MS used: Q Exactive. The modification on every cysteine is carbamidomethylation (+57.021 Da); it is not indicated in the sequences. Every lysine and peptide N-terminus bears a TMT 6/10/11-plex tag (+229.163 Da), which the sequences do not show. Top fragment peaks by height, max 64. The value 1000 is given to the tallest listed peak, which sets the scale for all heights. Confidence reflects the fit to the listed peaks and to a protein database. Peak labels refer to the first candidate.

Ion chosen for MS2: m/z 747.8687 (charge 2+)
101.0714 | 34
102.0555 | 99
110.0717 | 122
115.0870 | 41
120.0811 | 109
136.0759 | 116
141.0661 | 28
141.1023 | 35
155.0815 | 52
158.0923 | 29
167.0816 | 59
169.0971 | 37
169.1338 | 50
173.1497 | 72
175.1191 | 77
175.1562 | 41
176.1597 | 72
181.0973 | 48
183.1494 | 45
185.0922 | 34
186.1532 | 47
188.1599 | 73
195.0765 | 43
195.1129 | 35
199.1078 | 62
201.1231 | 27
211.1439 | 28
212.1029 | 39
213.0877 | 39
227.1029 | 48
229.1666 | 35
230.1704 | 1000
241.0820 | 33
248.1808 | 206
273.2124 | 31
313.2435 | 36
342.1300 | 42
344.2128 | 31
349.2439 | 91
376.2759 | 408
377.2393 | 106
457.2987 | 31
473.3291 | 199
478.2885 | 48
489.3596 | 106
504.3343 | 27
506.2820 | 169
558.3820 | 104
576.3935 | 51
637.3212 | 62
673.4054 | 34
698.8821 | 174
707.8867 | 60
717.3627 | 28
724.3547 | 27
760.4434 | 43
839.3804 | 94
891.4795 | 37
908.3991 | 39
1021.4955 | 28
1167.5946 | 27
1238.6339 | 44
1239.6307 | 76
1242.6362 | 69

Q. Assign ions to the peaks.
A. [(230.1704, "whole tag"), (376.2759, "y1"), (698.8821, "precursor-98^2"), (506.2820, "b2"), (120.0811, "imm. F"), (489.3596, "y2"), (377.2393, "b1"), (558.3820, "y3-98"), (102.0555, "imm. E"), (839.3804, "b5"), (349.2439, "a1"), (637.3212, "b3"), (478.2885, "a2"), (760.4434, "y5-98"), (908.3991, "b6-98"), (891.4795, "y6-98"), (673.4054, "y4-98"), (1021.4955, "b7-98"), (724.3547, "b4")]

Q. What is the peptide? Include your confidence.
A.
#1 FEMSDS[Phospho]LK, probability 0.95

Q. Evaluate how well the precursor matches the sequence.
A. The m/z should be 747.8694 in theory, so the error is -1.0 ppm.

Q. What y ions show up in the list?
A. y1 and y2.